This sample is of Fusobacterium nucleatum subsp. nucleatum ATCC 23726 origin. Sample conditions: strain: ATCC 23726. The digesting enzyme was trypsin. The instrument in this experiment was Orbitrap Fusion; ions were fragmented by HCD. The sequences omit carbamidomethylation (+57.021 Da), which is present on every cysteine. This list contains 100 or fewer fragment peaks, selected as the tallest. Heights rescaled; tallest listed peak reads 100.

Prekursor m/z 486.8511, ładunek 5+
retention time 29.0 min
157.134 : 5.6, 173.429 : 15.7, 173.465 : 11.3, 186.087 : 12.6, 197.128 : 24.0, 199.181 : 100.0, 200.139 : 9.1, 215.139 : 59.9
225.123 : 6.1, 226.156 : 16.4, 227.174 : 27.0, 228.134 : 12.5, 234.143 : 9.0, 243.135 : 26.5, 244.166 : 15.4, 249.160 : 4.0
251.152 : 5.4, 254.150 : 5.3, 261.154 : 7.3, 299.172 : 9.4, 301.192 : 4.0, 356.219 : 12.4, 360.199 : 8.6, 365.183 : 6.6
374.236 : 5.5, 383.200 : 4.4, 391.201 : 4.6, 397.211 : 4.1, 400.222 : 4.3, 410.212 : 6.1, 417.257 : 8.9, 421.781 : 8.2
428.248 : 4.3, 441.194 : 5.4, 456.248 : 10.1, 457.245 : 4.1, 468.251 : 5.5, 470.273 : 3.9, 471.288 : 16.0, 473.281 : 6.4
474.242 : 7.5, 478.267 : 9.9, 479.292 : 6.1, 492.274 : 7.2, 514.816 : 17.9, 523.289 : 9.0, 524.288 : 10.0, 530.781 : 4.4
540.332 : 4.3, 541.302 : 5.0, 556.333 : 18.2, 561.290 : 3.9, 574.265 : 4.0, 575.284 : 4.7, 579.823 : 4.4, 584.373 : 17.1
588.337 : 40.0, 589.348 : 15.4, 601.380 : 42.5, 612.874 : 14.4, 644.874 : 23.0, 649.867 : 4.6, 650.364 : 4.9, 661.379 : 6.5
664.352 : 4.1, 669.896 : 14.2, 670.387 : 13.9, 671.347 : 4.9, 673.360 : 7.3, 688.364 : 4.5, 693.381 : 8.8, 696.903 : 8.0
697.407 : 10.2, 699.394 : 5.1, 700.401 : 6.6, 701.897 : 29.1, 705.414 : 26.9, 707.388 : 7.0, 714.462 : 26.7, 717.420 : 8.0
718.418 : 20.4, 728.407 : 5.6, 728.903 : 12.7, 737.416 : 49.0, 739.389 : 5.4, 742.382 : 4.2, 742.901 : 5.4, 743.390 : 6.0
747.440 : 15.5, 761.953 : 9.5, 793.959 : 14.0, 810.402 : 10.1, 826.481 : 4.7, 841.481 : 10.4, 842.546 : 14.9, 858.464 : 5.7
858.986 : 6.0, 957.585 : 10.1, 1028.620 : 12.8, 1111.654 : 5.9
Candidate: KICGDKPLACNILHALNDYSK
How sure: 45%
Could also be: KICGDKPLACNILHAINDYSK, probability 45%
These differ only by I and L, which have the same mass.
Peaks accounted for, assuming the first:
  234.143 y2 +SK
  397.211 y3 +Y
  810.402 y7
  474.242 y8++ +H
  530.781 y9++ +L
  574.265 b5
  492.274 b9++
  742.382 b13++
  391.201 b7-H2O++
Apparently also in the isolation window: LIELANLM[Oxidation]ADKLIANRK (4+), giving b2 227.174, b3 356.219, y3 417.257, y5 601.380, y6 714.462, y8 957.585, y9 1028.620